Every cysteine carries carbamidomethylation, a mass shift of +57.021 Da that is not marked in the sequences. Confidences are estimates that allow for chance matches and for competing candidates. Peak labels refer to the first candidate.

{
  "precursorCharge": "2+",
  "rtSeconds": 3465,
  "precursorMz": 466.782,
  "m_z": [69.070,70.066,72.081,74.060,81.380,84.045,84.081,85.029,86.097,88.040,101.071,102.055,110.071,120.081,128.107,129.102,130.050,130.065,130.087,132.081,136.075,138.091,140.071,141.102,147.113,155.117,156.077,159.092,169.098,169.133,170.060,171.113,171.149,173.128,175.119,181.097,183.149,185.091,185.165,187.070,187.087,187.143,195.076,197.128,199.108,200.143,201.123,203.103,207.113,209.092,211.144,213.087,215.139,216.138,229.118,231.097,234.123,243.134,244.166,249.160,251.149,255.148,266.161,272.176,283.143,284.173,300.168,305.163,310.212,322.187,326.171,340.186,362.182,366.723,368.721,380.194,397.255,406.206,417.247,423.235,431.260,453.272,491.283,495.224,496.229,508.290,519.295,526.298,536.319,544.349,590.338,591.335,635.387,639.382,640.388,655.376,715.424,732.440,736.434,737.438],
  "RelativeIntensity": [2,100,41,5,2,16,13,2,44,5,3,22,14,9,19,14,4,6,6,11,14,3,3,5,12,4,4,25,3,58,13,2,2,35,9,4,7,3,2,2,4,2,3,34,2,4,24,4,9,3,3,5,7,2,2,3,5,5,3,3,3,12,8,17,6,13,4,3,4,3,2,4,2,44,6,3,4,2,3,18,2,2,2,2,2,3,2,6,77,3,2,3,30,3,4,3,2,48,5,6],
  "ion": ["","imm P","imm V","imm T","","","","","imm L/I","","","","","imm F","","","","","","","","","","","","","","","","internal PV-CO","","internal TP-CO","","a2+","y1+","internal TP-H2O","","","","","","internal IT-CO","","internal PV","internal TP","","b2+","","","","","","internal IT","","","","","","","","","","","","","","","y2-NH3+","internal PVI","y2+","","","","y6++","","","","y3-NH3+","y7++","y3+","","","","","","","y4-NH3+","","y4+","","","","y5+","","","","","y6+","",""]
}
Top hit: VTPVITFR
Posterior probability: 99%
Runners-up: none
Modified residues: none
Elemental formula: C44H73N11O11
Share of listed intensity explained: 58%
Backbone bonds with an ion: 7 of 7
Taxon: Segatella baroniae
Apparently also in the isolation window: WIETEPLEIHK (3+, m/z 465.58): y1+ 147.113, y2+ 284.173, b2+ 300.168, y3+ 397.255, y4+ 526.298, y5+ 639.382, y6+ 736.434

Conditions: The sample was sourced from Segatella baroniae B14. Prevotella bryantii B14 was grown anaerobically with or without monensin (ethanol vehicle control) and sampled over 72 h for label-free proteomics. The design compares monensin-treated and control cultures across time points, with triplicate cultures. Conditions of this sample: strain: B14; material: cells; medium: M2-B. The protease used was trypsin. For these measurements the instrument was Q Exactive HF and fragmentation was done by HCD.